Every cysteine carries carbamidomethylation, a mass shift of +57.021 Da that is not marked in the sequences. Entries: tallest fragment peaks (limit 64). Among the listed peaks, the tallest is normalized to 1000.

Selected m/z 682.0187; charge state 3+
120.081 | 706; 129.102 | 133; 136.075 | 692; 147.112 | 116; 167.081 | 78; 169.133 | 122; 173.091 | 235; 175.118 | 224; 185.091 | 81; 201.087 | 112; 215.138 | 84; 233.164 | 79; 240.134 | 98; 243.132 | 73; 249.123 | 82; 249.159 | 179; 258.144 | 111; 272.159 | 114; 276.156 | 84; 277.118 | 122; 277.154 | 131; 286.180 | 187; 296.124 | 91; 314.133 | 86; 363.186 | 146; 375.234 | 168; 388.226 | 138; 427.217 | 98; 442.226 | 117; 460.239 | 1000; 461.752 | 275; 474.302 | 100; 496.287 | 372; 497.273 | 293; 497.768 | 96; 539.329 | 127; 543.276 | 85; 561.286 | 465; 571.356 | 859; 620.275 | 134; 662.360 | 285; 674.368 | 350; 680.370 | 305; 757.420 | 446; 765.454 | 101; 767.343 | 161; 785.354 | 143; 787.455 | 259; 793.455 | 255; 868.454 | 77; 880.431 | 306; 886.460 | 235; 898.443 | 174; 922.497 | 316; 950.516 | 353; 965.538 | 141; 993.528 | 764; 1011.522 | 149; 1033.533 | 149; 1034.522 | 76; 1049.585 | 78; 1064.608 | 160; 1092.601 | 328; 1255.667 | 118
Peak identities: 120.081 [imm F]; 173.091 [a2]; 175.118 [y1]; 201.087 [b2]; 249.123 [int. FE-CO]; 272.159 [a3]; 277.118 [int. FE]; 286.180 [y5^2+]; 375.234 [y3]; 474.302 [y4]; 571.356 [y5]; 620.275 [b6-H2O]; 757.420 [y7]; 767.343 [b7-H2O]; 785.354 [b7]; 868.454 [y8-H2O]; 880.431 [b8-H2O]; 886.460 [y8]; 898.443 [b8]; 1011.522 [b9]; 1033.533 [y9]
Peptide: EAVNSHFLLFEGEPVSLR
Confidence: 99%
Modifications: none
Elemental formula: C93H142N24O28
Calculated monoisotopic mass: 2043.0425 Da
Precursor mass error: -4.0 ppm
Intensity explained: 34%
Bonds covered: 10 of 17
Precursor neutral mass: 2043.034 Da
Residues whose order the peaks leave open: E1-A2, V3-F7, G12-E13, S16-L17

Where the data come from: The sample is from Mus musculus. Sample details: material: male germ cells; fraction: fraction 3. Protease for the digest: trypsin. The spectra come from Q Exactive HF, and fragmentation was by HCD.